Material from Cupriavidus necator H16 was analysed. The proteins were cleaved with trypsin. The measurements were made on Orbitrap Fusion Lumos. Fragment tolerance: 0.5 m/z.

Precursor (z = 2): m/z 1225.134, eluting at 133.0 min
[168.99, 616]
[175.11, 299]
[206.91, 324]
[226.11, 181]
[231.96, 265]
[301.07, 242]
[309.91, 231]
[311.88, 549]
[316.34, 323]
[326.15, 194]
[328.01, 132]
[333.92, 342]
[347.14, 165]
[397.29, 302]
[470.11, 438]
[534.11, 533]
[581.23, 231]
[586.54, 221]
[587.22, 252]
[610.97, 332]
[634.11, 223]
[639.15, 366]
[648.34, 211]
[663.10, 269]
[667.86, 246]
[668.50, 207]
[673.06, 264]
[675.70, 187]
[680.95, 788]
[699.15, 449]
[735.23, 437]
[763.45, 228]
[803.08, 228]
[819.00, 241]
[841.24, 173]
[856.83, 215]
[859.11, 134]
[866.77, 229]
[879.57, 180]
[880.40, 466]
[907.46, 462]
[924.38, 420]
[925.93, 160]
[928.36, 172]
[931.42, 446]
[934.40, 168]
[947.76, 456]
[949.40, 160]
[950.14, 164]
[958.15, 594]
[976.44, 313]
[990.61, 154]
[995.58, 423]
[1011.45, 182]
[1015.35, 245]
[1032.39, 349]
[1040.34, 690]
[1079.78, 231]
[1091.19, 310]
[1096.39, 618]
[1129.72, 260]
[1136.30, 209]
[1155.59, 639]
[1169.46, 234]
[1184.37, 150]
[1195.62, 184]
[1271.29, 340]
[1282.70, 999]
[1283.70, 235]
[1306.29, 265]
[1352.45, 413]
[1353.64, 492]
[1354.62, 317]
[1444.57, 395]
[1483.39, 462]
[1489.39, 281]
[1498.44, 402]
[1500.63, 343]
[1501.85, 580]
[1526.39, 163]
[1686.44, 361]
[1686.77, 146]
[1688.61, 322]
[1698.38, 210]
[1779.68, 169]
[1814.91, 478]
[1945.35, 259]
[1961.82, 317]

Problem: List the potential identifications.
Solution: TPM(+15.99)AAFQGEFASVTAPQLGAVAIR - firm, 99%

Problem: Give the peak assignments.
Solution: 175.11 is y1; 328.01 is b3-H2O; 470.11 is b5-H2O; 668.50 is y14-H2O 2+; 699.15 is y7; 735.23 is a7; 763.45 is b7; 803.08 is b8-NH3; 924.38 is y9; 931.42 is b9-H2O; 949.40 is b9; 995.58 is y10; 1096.39 is b10; 1195.62 is y12; 1282.70 is y13; 1283.70 is y13 13C; 1353.64 is y14; 1354.62 is y14 13C; 1500.63 is y15; 1686.77 is y17; 1814.91 is y18; 1961.82 is y19

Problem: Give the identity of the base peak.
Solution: The peak at m/z 1282.70 is the ion y13, which here means the last 13 residues (SVTAPQLGAVAIR), charge 1+.

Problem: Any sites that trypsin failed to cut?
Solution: None.

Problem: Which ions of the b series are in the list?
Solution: b7, b9 and b10.